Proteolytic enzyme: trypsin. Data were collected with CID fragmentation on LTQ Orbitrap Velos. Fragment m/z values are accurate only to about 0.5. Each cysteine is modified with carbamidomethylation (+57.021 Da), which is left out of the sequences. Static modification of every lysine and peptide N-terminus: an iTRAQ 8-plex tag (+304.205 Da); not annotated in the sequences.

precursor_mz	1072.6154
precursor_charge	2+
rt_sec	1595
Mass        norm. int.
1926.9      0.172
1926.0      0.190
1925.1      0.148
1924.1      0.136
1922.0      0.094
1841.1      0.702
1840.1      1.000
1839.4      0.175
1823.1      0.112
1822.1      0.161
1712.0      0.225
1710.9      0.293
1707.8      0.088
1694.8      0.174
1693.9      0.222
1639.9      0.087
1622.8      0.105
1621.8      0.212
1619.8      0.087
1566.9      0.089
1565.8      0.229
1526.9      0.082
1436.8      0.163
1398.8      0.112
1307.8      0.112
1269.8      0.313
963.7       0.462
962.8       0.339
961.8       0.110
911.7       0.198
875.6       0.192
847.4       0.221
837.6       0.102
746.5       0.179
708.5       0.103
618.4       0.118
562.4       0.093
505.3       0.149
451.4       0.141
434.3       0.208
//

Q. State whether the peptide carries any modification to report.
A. No modifications to list.

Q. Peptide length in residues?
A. The peptide has 10 residues.

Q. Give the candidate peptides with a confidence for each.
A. EALQEKEEQK
Certainty: very high

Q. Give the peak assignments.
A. 451.4 y1 | 708.5 y3 | 837.6 y4 | 1269.8 y5 | 1398.8 y6 | 1526.9 y7 | 1639.9 y8 | 1710.9 y9 | 434.3 b1 | 505.3 b2 | 618.4 b3 | 746.5 b4 | 875.6 b5 | 1307.8 b6 | 1436.8 b7 | 1565.8 b8 | 1693.9 b9 | 562.4 y2-17 | 1566.9 b8 isotope | 1694.8 b9 isotope | 1712.0 y9 isotope